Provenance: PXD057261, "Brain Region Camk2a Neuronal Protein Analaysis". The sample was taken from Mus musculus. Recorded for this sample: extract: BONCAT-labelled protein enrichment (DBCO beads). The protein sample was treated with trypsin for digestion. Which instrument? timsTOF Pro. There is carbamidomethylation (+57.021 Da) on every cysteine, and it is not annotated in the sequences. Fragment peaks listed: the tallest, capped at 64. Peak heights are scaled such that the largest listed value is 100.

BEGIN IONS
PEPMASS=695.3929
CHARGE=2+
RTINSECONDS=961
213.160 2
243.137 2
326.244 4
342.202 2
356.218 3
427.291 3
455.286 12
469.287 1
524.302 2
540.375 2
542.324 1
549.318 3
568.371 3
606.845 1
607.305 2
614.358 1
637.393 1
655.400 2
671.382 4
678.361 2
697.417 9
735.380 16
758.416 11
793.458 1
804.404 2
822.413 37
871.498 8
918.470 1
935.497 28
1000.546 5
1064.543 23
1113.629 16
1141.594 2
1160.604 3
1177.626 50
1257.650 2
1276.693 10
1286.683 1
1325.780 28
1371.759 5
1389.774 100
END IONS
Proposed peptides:
1. LVLELSGEM[Oxidation]VRK (0.99)
Modified residues: oxidation on M9; Theoretical neutral mass: 1388.7697 Da; Mass error: +1.1 ppm; Bond coverage: 8 of 11; Residues whose order the peaks leave open: M9-K12
Fragment matches:
y4	549.318
y5	678.361
y6	735.380
y7	822.413
y8	935.497
y9	1064.543
y10	1177.626
y11	1276.693
b2	213.160
b3	326.244
b4	455.286
b5	568.371
b6	655.400
y5-CH4SO	614.358
y6-CH4SO	671.382
y7-CH4SO	758.416
y7-H2O	804.404
y8-CH4SO	871.498
y8-NH3	918.470
y9-CH4SO	1000.546
y10-CH4SO	1113.629
y10-NH3	1160.604
b6-H2O	637.393
a4	427.291
a5	540.375
p	1389.774
int. VLE	342.202
int. LEL	356.218